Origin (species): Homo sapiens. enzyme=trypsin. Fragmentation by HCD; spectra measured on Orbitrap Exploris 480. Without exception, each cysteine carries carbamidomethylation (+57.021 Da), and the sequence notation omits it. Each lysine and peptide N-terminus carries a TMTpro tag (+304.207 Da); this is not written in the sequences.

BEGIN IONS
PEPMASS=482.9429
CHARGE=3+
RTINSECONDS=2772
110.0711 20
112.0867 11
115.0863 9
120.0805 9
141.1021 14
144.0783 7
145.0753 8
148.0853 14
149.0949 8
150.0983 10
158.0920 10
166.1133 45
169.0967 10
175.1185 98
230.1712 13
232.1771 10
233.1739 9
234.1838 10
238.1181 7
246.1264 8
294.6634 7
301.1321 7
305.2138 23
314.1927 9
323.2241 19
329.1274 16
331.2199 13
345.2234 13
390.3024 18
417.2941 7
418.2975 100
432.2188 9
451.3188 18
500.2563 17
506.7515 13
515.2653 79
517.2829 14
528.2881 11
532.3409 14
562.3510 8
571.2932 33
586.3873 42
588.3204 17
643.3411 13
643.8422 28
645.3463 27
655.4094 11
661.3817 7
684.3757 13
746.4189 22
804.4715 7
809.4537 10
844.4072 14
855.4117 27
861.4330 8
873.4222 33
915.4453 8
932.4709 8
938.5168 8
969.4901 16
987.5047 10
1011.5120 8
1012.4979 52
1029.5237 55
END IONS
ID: IPACIAGERR, probability 0.99
Chemical formula: C55[13C]7H108N18[15N]2O17S
Monoisotopic mass: 1445.8098 Da
Explained intensity: 64%
Cleavages seen: 8 of 9
Residues the ladder does not order: G7-E8
Fragment matches: 112.0867 immonium R-NH3, 141.1021 int. PA-CO, 158.0920 y1-NH3, 166.1133 y2 2+, 169.0967 int. PA, 175.1185 y1, 294.6634 y5 2+, 305.2138 whole tag, 314.1927 y2-NH3, 329.1274 int. PAC, 331.2199 y2, 390.3024 a1, 418.2975 b1, 500.2563 y4-NH3, 506.7515 y9-NH3 2+, 515.2653 y9 2+, 517.2829 y4, 571.2932 y5-NH3, 586.3873 b3, 588.3204 y5, 684.3757 y6-NH3, 746.4189 b4, 844.4072 y7-NH3, 861.4330 y7, 915.4453 y8-NH3, 932.4709 y8, 1011.5120 y9-H2O, 1012.4979 y9-NH3, 1029.5237 y9